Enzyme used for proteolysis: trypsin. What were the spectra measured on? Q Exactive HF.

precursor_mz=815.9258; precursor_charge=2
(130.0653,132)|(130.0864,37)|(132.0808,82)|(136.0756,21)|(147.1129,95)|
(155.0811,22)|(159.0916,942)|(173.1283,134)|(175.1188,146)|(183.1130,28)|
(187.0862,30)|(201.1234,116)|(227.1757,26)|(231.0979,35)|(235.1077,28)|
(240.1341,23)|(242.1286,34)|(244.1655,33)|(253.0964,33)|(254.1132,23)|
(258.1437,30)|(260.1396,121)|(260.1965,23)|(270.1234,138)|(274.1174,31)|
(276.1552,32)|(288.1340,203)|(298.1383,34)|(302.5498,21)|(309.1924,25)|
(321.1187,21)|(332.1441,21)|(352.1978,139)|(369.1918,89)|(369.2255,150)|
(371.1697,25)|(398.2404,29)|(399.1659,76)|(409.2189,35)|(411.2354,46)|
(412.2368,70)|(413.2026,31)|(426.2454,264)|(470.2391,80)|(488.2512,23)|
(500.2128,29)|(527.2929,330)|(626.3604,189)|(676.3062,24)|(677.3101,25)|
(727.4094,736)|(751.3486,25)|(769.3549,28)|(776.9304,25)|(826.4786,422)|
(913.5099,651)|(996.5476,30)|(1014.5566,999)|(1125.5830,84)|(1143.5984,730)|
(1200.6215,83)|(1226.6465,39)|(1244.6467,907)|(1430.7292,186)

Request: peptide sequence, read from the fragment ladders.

The precursor's neutral mass is 1629.837 Da, given m/z 815.9258 and charge 2+.

Reading from the C-terminal end, the y series starts at water plus a proton (19.018):
y1 175.1188: +156.1010 = R
y3 369.2255: +194.1067 = possibly P + P
y4 426.2454: +57.0199 = G
y5 527.2929: +101.0475 = T
y6 626.3604: +99.0675 = V
y7 727.4094: +101.0490 = T
y8 826.4786: +99.0692 = V
y9 913.5099: +87.0313 = S
y10 1014.5566: +101.0467 = T
y11 1143.5984: +129.0418 = E
y12 1244.6467: +101.0483 = T
y13 1430.7292: +186.0825 = W
Remaining mass between the last y ion and MH+: 200.12 = a gap that fits L/I + S, or T + V (order open)

b ladder, read from the N-terminal end, beginning with a proton (1.007):
b2 201.1234: +200.1161 = a gap that fits L/I + S, or T + V (order open)
b4 488.2512: +287.1278 = a gap that fits M + R, or T + W (order open)

From these steps alone: [200.1161]WTETSVTVTG[194.1067]R.

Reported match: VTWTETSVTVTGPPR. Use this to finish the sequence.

200.1161 Da is VT, whose residues add up to 200.116.
194.1067 Da is PP, whose residues add up to 194.106.
Its calculated mass is 1629.836 Da, and the precursor gives 1629.837.

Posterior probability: 0.99
Peak identities: 1014.5566 -> y10, 159.0916 -> immonium W, 1244.6467 -> y12, 727.4094 -> y7, 1143.5984 -> y11, 913.5099 -> y9, 826.4786 -> y8, 527.2929 -> y5, 426.2454 -> y4, 288.1340 -> TW internal, 626.3604 -> y6, 1430.7292 -> y13, 369.2255 -> y3, 175.1188 -> y1, 352.1978 -> y3-17, 270.1234 -> TW-18 internal, 173.1283 -> a2, 260.1396 -> TW-28 internal, 201.1234 -> b2, 369.1918 -> b3-18, 1125.5830 -> y11-18, 470.2391 -> b4-18, 1226.6465 -> y12-18, 231.0979 -> TE internal, 409.2189 -> y4-17, 258.1437 -> VTG internal, 996.5476 -> y10-18, 183.1130 -> b2-18, 240.1341 -> VTG-18 internal, 488.2512 -> b4, 155.0811 -> GP internal, 332.1441 -> TET internal